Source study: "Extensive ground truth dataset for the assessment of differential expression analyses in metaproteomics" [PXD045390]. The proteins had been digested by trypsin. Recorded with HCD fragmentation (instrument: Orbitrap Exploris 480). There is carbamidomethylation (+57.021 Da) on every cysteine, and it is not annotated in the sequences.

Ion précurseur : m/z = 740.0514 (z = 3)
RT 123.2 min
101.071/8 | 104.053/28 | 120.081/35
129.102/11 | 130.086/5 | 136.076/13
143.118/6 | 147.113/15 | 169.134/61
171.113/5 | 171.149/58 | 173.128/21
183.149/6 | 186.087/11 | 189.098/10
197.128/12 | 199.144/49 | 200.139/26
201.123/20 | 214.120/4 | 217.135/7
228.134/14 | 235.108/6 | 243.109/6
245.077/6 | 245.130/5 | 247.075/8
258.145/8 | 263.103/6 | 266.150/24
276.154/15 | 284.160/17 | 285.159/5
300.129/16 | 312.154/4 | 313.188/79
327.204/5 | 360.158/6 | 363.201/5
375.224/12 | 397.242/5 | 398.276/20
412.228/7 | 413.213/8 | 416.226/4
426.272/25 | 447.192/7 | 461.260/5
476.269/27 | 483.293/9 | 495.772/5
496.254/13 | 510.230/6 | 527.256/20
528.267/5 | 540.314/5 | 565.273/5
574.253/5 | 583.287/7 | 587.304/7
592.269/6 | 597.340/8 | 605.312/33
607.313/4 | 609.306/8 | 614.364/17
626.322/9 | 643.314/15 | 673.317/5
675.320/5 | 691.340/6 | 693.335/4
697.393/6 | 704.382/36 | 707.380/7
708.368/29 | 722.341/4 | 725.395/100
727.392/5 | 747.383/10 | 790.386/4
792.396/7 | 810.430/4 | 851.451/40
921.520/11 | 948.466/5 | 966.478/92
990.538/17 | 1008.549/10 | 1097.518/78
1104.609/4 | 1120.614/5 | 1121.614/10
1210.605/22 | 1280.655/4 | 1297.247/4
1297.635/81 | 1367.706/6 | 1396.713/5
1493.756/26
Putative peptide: VVNIGGGQPVSLMDFVETVEK
Certainty: high
Also possible: none
Mods: none; Molecular formula: C98H160N24O32S; Precursor error: -1.2 ppm; Share of listed intensity explained: 84%; Bonds covered: 19 of 20; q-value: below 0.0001; Precursor neutral mass: 2217.132 Da; Stretches of unproven order: none
Annotation:
101.071	Q immonium
104.053	M immonium
120.081	F immonium
129.102	y(1)-H2O
130.086	y(1)-NH3
143.118	int. IG-CO
147.113	y(1)
169.134	int. PV-CO
171.113	int. IG
171.149	a(2)
173.128	int. SL-CO
186.087	int. GQ
197.128	int. PV
199.144	b(2)
200.139	int. NI-CO
201.123	int. SL
214.120	int. VN
217.135	int. LM-CO
228.134	int. NI
235.108	int. DF-CO
243.109	int. GGQ
245.130	int. LM
247.075	int. MD
258.145	y(2)-H2O
263.103	int. DF
266.150	int. PVS-H2O
276.154	y(2)
284.160	int. PVS
300.129	int. GGGQ
313.188	b(3)
327.204	int. VNI
360.158	int. LMD
375.224	y(3)
397.242	int. PVSL
398.276	a(4)
426.272	b(4)
447.192	int. SLMD
476.269	y(4)
483.293	b(5)
540.314	b(6)
587.304	y(5)-H2O
597.340	b(7)
605.312	y(5)
643.314	int. PVSLMD
704.382	y(6)
707.380	b(8)-H2O
708.368	b(8)-NH3
725.395	b(8)
747.383	y(13) 2+
851.451	y(7)
921.520	b(10)
948.466	y(8)-H2O
966.478	y(8)
990.538	b(11)-H2O
1008.549	b(11)
1097.518	y(9)
1104.609	b(12)-NH3
1210.605	y(10)
1297.635	y(11)
1367.706	b(14)
1396.713	y(12)
1493.756	y(13)